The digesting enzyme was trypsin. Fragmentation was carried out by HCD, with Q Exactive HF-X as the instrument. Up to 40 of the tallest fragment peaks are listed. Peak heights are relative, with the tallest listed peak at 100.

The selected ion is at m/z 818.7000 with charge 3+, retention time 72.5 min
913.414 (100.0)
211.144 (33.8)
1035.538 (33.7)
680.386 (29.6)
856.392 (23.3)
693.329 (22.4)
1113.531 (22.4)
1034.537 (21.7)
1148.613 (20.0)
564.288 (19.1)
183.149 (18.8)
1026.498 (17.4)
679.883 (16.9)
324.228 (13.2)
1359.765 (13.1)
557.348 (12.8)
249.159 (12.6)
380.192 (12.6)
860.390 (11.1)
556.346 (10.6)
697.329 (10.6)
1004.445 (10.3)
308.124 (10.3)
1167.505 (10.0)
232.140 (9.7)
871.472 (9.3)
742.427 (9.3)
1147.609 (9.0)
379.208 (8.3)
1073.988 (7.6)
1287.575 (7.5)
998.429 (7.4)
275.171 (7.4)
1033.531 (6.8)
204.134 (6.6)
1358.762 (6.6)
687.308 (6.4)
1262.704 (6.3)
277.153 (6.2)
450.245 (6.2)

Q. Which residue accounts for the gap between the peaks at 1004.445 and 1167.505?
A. Between the peaks lies a gap of 163.060, matching tyrosine (Y), for which the residue mass is 163.063.

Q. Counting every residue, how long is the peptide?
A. Peptide length = 22 residues.

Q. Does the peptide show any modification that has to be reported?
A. Yes, report propionamide on C12.

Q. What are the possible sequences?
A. SGYPGPQGPYYC[+71.0371]SIGYENAFGR - 90%

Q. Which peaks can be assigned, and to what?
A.
y2: 232.140
b3: 308.124
y3: 379.208
internal PGPQ: 380.192
y4: 450.245
y5: 564.288
b7: 687.308
y6: 693.329
y7: 856.392
y8: 913.414
b10: 1004.445
y9: 1026.498
y19(2+): 1073.988
y10: 1113.531
b11: 1167.505
y11: 1287.575

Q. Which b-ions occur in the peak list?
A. b3, b7, b10 and b11.

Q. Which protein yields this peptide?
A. Glutamine synthetase (Esi_0188_0004, D7FPA6), residues 158 to 179 (other genes whose proteins hold it: 1).

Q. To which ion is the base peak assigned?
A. The peak at m/z 913.414 is y8: the last 8 residues (GYENAFGR), charge 1+.

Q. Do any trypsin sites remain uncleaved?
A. Missed cleavages: none.